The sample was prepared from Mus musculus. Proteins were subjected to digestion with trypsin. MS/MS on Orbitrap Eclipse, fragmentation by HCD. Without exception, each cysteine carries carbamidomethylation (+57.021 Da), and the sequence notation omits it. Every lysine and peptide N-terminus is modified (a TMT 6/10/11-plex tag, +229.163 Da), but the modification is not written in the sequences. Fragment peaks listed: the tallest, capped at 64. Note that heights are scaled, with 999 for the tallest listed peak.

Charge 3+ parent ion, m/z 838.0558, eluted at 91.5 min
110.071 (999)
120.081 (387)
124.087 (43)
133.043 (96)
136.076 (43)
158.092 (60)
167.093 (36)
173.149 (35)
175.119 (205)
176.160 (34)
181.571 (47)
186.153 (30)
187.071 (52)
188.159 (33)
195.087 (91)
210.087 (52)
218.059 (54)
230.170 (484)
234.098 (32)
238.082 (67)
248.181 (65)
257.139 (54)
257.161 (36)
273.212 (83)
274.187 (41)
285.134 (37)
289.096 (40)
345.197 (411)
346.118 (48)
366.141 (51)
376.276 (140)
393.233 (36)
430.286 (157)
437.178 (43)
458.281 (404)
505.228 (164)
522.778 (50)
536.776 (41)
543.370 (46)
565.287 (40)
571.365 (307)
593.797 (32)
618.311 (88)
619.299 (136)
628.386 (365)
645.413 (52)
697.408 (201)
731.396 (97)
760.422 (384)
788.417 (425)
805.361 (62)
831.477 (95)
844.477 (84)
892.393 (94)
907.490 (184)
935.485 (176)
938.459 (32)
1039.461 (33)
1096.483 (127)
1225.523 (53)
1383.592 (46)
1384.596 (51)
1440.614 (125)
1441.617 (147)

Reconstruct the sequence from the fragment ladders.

With a charge of 3+, the precursor at m/z 838.0558 amounts to 2511.146 Da as a neutral molecule.

y ladder as read from the C-terminus, with water plus a proton (19.018) as the base:
y1 175.119: +156.101 = R
y2 274.187: +99.068 = V
y? 619.299: +345.112 = an unresolved gap
y? 805.361: +186.062 = a gap that may be W, or A + D, or E + G (this step gives no order)
y? 892.393: +87.032 = S
y? 1039.461: +147.068 = F
y? 1096.483: +57.022 = G
y? 1225.523: +129.040 = E
y? 1383.592: +158.069 = a gap that may be A + S, or G + T (this step gives no order)
y? 1440.614: +57.022 = G
Spacing between the final y ion and MH+: 1071.54 = an unresolved gap

The b ladder begins at 1.007 (a proton) and is read from the N-terminus:
b1 345.197: +344.190 = D with the terminal +229.16
b2 458.281: +113.084 = L/I
b3 571.365: +113.084 = L/I
b4 628.386: +57.021 = G
b5 788.417: +160.031 = C(+57.02)
b6 935.485: +147.068 = F

Joining the ladders at b 935.485 and y 1440.614: 137.06 = H

These singly charged ions give only part of the sequence: DLLGCFHG<158.069>EGFS<186.062><345.112>VR. L is written for L/I.

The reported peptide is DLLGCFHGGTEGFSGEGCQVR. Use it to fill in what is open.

158.069: GT, 158.069 by calculation
186.062: GE, 186.064 by calculation
345.112: GC(cam)Q, 345.111 by calculation
Its calculated mass is 2511.147 Da, and the precursor gives 2511.146.

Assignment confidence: 99%
Peak annotations: 110.071 [immonium H] | 230.170 [cleaved tag] | 788.417 [b5] | 345.197 [b1] | 458.281 [b2] | 120.081 [immonium F] | 760.422 [a5] | 628.386 [b4] | 571.365 [b3] | 175.119 [y1] | 907.490 [a6] | 935.485 [b6] | 430.286 [a2] | 1441.617 [y14 13C] | 619.299 [y5] | 1096.483 [y10] | 1440.614 [y14] | 133.043 [immonium C(cam)] | 892.393 [y8] | 195.087 [int(HG)] | 805.361 [y7] | 158.092 [y1-NH3] | 218.059 [int(GC)] | 257.139 [int(FH-CO)] | 1225.523 [y11] | 187.071 [int(EG)] | 1384.596 [y13 13C] | 346.118 [int(GCQ)] | 543.370 [a3] | 1383.592 [y13] | 274.187 [y2] | 536.776 [b7 2+] | 289.096 [int(CQ)] | 565.287 [b8 2+] | 285.134 [int(FH)] | 257.161 [y2-NH3] | 167.093 [int(HG-CO)] | 1039.461 [y9] | 593.797 [b9 2+]